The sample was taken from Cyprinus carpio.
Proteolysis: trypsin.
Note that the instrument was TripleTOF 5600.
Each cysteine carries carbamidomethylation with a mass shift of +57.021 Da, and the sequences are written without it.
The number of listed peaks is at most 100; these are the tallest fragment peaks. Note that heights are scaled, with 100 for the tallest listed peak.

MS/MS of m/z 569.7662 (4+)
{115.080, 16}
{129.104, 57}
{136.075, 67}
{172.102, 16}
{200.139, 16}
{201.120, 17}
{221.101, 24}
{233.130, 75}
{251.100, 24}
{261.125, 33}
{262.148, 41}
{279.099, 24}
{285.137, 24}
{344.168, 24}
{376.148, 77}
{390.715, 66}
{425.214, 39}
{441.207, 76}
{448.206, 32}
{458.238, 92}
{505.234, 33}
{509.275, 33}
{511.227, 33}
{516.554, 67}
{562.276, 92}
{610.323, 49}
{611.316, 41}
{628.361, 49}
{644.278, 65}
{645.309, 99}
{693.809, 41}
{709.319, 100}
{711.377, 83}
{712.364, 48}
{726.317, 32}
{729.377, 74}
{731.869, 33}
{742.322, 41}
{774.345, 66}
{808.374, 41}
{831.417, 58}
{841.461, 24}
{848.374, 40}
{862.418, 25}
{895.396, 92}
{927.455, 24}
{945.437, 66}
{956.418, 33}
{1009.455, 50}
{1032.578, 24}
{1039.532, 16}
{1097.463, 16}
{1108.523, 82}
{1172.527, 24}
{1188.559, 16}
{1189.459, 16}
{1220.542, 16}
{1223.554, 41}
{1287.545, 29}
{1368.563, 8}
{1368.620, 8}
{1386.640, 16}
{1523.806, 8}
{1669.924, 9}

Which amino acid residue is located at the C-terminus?
Arginine, R.

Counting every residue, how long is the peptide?
19 amino acid residues.

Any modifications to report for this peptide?
Yes, this peptide carries oxidation on M15.

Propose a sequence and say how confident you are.
#1 KTNNLGTPYDYNSVM[Oxidation]HYSR: near certain

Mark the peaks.
262.148 -> y2, 425.214 -> y3, 562.276 -> y4, 709.319 -> y5, 808.374 -> y6, 895.396 -> y7, 448.206 -> y7++, 1009.455 -> y8, 505.234 -> y8++, 1172.527 -> y9, 1287.545 -> y10, 644.278 -> y10++, 774.345 -> y12++, 516.554 -> y12+++, 458.238 -> b4, 729.377 -> b7, 645.309 -> y5-CH4SO, 831.417 -> y7-CH4SO, 1108.523 -> y9-CH4SO, 1223.554 -> y10-CH4SO, 441.207 -> b4-NH3, 610.323 -> b6-H2O, 611.316 -> b6-NH3, 711.377 -> b7-H2O, 712.364 -> b7-NH3, 726.317 -> b13-NH3++, 233.130 -> internal PY-CO, 261.125 -> internal PY, 279.099 -> internal YD, 376.148 -> internal PYD, 136.075 -> imm(Y)

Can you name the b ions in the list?
b4 and b7.

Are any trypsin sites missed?
Yes, 1: after K1.

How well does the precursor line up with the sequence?
Expected m/z 569.7655; deviation +1.3 ppm.

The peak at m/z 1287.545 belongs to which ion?
The m/z 1287.545 peak is y10, meaning the last 10 residues (DYNSVMHYSR), charge 1+.